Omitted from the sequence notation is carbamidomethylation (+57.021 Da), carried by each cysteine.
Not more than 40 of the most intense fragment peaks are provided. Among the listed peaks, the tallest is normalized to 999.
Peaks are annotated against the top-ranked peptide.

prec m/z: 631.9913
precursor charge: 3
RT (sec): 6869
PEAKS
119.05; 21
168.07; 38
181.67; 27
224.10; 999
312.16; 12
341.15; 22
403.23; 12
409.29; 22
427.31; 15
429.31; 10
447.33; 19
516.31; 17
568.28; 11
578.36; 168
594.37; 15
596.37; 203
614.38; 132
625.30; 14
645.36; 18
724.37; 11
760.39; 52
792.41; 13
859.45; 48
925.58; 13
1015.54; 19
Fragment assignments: 403.23 = y3 +VER | 516.31 = y4 +L | 645.36 = y5 +E | 760.39 = y6 +D | 859.45 = y7 +V | 1015.54 = y9 +GV | 312.16 = b3 +[-17.0265]-QLS
Assignment: [-17.0265]-QLSPGADVQGVVDELVER
Certainty: probable
Next best: none in contention
Chemical formula: C81H132N22O30
Theoretical neutral mass: 1892.9480 Da
Explained intensity: 9%
Backbone bonds with an ion: 7 of 17
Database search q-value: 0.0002
Species: Mycobacterium tuberculosis
Order not shown by the fragments: Q1-S3, P4-Q9, G10-V11, V16-R18

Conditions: The sample derives from Mycobacterium tuberculosis H37Rv. enzyme=trypsin. Spectra were acquired on Orbitrap Eclipse.